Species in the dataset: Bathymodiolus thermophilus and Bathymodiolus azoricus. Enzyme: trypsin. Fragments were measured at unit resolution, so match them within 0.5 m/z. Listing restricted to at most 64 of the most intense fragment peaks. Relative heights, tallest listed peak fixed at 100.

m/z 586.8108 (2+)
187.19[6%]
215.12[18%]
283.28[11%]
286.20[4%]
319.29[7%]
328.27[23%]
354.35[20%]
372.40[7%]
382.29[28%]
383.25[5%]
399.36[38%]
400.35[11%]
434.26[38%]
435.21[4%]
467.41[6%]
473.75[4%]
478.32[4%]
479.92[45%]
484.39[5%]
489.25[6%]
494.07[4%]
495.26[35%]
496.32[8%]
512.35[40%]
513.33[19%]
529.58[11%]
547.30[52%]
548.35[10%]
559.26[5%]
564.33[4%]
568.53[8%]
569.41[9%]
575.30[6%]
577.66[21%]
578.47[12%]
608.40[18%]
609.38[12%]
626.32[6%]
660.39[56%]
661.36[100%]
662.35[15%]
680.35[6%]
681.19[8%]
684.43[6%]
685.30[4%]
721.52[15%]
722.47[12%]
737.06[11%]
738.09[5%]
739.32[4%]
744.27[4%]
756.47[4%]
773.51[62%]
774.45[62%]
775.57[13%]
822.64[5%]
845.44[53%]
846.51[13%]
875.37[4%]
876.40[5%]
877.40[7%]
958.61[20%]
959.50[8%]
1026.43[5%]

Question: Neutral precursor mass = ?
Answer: 1171.607 Da [(m/z − 1.00728) × 2].

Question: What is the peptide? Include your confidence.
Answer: EGNVLLLDDGK 99%

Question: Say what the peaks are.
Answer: 283.28 b3-H2O, 319.29 y3, 382.29 b4-H2O, 434.26 y4, 435.21 y4 M+1, 495.26 b5-H2O, 547.30 y5, 548.35 y5 M+1, 577.66 precursor-H2O^2, 608.40 b6-H2O, 626.32 b6, 660.39 y6, 721.52 b7-H2O, 756.47 y7-NH3, 773.51 y7

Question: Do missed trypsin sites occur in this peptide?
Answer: Count: 0.

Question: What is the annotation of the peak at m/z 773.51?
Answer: The annotation at m/z 773.51 is y7, which stands for the last 7 residues (LLLDDGK), charge 1+.

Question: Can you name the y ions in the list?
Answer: y3, y4, y5, y6 and y7.